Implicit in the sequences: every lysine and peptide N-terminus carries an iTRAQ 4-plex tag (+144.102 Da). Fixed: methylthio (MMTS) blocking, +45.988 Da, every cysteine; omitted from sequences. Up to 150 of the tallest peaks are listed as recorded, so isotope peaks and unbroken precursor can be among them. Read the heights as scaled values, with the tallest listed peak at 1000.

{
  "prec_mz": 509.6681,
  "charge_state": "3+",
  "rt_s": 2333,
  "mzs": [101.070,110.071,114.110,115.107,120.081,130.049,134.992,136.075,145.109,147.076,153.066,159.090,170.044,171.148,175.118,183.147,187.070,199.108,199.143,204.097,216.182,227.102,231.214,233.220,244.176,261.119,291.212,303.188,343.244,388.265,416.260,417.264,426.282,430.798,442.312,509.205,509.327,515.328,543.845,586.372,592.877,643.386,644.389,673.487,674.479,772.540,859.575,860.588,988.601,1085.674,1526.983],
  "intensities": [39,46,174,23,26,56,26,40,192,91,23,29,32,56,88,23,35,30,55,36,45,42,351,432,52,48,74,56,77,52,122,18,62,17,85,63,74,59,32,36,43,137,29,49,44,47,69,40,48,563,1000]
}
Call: VVVPESVLLKR (confidence 99%)
Modifications: only the fixed ones | Calculated mass: 1525.9799 Da | Precursor mass error: +1.7 ppm | Matched intensity: 49% | Cleavages seen: 6 of 10 | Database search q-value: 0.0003 | Observed mass: 1525.982 Da | Stretches of unproven order: P4-E5, S6-V7, L8-K10
Peak assignments:
mz,ion
1526.983,parent
1085.674,y8
145.109,intact tag
114.110,reporter ion
175.118,y1
442.312,b3
343.244,b2
859.575,y6
244.176,b1
673.487,y4
216.182,a1
592.877,y9^2+
115.107,reporter ion

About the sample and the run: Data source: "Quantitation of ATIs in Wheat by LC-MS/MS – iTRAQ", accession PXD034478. Organisms in this study: Triticum aestivum and Triticum turgidum subsp. durum. Amylase/trypsin inhibitors (ATIs) were silenced in common wheat (Bobwhite, by RNAi) and durum wheat (Svevo, by CRISPR-Cas9 editing), and controls and silenced lines were compared by several LC-MS/MS quantitation approaches. In this iTRAQ dataset each durum or common wheat repetition combined the control cultivar (two channels) and one silenced line (two channels) in a 4-plex, fractionated into 12 high-pH fractions. Recorded for this sample: material: wholemeal flour (grain); extract: total extractable protein (50% 1-propanol, Tris-HCl, DTT), tryptic peptides; itraq mix: control cultivar (114, 116) and ATI-silenced line (115, 117). The digest was prepared with trypsin. What were the spectra measured on? Q Exactive HF.